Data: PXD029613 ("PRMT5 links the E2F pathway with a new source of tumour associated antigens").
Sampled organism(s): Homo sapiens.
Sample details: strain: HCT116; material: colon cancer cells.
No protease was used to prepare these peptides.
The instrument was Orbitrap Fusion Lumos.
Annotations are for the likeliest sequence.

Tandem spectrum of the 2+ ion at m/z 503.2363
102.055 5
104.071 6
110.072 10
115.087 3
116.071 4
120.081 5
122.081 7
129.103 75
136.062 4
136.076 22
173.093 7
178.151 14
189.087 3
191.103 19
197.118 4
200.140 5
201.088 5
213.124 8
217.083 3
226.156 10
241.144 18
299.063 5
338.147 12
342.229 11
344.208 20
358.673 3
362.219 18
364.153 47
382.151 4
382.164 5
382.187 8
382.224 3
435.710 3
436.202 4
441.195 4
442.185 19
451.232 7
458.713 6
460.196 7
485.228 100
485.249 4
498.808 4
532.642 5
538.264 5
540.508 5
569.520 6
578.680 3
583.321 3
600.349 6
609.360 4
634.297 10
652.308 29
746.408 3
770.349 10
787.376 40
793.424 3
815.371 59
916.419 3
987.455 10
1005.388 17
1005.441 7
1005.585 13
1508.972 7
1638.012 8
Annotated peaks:
191.103	y2 +TA
201.088	b2 +AE
338.147	b3 +H
451.232	b4 +I
538.264	b5 +S
652.308	b6 +N
815.371	b7 +Y
916.419	b8 +T
458.713	b8^2+
787.376	y7-H2O
634.297	b6-H2O
173.093	a2
102.055	imm. E
110.072	imm. H
136.076	imm. Y
Potential peptides:
* AEHISNYTA: 99%
Mods: none; Molecular formula: C43H64N12O16; Share of listed intensity explained: 30%; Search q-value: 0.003; Measured neutral mass: 1004.458 Da; Order taken from the database: A1-E2